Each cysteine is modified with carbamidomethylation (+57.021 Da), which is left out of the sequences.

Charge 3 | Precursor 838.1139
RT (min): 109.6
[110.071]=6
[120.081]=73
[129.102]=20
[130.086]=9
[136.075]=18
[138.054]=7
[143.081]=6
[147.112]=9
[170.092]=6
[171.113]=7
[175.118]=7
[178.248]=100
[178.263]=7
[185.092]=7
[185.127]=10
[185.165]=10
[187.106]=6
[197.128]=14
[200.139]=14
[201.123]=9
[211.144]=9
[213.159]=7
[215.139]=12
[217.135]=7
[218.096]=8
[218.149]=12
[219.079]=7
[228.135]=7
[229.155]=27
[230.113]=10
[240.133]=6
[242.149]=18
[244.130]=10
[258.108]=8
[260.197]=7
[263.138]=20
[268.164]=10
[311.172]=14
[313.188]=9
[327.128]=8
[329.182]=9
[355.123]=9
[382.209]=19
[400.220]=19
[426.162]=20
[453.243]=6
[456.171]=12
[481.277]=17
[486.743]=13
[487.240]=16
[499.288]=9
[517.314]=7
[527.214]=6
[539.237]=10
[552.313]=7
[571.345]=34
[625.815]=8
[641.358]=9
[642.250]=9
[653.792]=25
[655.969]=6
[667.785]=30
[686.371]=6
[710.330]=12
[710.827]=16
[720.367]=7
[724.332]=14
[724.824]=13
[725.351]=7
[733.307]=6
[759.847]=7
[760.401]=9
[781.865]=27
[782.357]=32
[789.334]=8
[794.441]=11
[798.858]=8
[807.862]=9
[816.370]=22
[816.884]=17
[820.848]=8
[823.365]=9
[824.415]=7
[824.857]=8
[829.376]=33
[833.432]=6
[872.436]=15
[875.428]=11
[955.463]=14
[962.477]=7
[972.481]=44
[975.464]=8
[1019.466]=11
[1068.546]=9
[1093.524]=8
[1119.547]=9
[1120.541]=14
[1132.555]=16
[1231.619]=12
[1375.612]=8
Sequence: AAVASVAAATQLNLVLM(ox)ADDPDVLK (confidence 99%)
Elemental formula: C109H186N28O37S; Intensity explained: 19%; Cleavages seen: 14 of 24; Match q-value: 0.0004; Source protein: Corrinoid/iron-sulfur protein large subunit (acsC, Q07340); Precursor neutral mass: 2511.320 Da; Residues the ladder does not order: A9-L14, A18-D19, P21-V23
Ion assignments: 147.112: y1 | 260.197: y2 | 571.345: y5 | 686.371: y6 | 872.436: y8 | 1019.466: y9 | 1132.555: y10 | 1231.619: y11 | 143.081: b2 | 242.149: b3 | 313.188: b4 | 400.220: b5 | 499.288: b6 | 641.358: b8 | 129.102: y1-18 | 130.086: y1-17 | 382.209: b5-18 | 481.277: b6-18 | 552.313: b7-18
Probably co-isolated: IGGTALVENSMDGFFPDNEWIAK (3+), giving 171.113: b2 | 218.149: y2 | 228.135: b3 | 329.182: b4 | 517.314: y4 | 760.401: y6 | 875.428: y7 | 972.481: y8 | 1119.547: y9

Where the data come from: Sample: Moorella thermoacetica ATCC 39073. Conditions of this sample: strain: ATCC 39073. The peptides result from digestion with trypsin. Data were collected with HCD fragmentation on Orbitrap Fusion Lumos.